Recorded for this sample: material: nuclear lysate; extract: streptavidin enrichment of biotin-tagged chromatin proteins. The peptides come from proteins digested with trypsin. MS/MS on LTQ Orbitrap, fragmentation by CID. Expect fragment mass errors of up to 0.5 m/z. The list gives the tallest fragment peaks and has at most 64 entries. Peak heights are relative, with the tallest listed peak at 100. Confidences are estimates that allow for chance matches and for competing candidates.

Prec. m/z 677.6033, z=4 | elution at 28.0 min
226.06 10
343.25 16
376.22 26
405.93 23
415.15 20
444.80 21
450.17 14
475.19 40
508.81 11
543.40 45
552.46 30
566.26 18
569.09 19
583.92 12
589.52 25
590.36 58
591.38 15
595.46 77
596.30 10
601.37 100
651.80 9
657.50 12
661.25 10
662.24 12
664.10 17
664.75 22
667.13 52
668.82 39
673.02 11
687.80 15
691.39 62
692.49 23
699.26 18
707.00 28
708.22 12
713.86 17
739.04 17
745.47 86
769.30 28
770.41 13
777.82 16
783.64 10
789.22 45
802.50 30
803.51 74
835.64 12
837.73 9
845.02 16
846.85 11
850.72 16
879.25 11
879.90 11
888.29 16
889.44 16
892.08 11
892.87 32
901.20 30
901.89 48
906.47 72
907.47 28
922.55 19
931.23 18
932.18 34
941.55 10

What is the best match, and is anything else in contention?
[+229.1629]-LPELSHPQSDGVDSTSHTDVK[+229.1629]
Reliability: very strong
Other contenders: n/a

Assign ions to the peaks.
[(343.25, "b1"), (376.22, "y1"), (475.19, "y2"), (508.81, "y7(2+)"), (552.46, "y8(2+)"), (566.26, "b8(2+)"), (590.36, "y3"), (591.38, "y3+i"), (601.37, "y15(3+)"), (687.80, "y11(2+)"), (691.39, "y4"), (692.49, "y4+i"), (745.47, "y12(2+) or b12(2+)"), (789.22, "y13(2+) or y20(3+)"), (846.85, "b14(2+)"), (901.89, "y15(2+)"), (906.47, "b6"), (907.47, "b6+i")]

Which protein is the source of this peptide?
Histone-lysine N-methyltransferase SETD2 (SETD2, Q9BYW2), residues 1157 to 1177.